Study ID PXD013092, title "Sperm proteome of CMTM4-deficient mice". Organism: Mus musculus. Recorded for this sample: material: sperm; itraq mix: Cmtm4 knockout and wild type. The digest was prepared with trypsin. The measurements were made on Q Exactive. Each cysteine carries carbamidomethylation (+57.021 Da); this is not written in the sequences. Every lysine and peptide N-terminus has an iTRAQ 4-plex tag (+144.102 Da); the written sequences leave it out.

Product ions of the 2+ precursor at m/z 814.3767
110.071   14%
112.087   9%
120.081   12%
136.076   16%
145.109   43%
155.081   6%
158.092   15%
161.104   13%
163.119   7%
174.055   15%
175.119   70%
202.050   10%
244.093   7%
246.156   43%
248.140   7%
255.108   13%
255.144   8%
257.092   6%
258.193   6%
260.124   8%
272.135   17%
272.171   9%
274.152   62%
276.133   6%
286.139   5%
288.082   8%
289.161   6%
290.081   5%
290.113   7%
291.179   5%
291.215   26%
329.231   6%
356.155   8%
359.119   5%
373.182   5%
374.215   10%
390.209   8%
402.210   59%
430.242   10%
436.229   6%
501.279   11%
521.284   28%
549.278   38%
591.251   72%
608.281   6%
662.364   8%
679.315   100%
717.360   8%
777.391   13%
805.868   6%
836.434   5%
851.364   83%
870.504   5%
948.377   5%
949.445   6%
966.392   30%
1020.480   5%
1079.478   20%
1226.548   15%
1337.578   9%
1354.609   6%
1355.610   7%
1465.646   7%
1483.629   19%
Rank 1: EQFLDGDAW(+31.99)TNR (fairly confident)
Precursor mass error: -0.5 ppm
Matched intensity: 77%
Backbone bonds with an ion: 10 of 11
Protein match: Calreticulin (Calr, P14211)
Taxon: Mus musculus
Residues the ladder does not order: G6-D7
Peak identities: 175.119 y1+, 289.161 y2+, 390.209 y3+, 608.281 y4+, 679.315 y5+, 851.364 y7+, 966.392 y8+, 1079.478 y9+, 1226.548 y10+, 1354.609 y11+, 274.152 b1+, 402.210 b2+, 549.278 b3+, 662.364 b4+, 777.391 b5+, 949.445 b7+, 1020.480 b8+, 158.092 y1-NH3+, 272.135 y2-NH3+, 373.182 y3-NH3+, 591.251 y4-NH3+, 948.377 y8-H2O+, 1337.578 y11-NH3+, 246.156 a1+, 374.215 a2+, 521.284 a3+, 805.868 precursor-NH3++, 244.093 int. GDA, 248.140 int. QF-CO, 276.133 int. QF, 286.139 int. LDG, 288.082 int. DGD, 290.113 int. AW(+31.99), 359.119 int. DGDA, 112.087 immonium R-NH3, 120.081 immonium F, 145.109 intact tag, 1355.610 y11+ isotope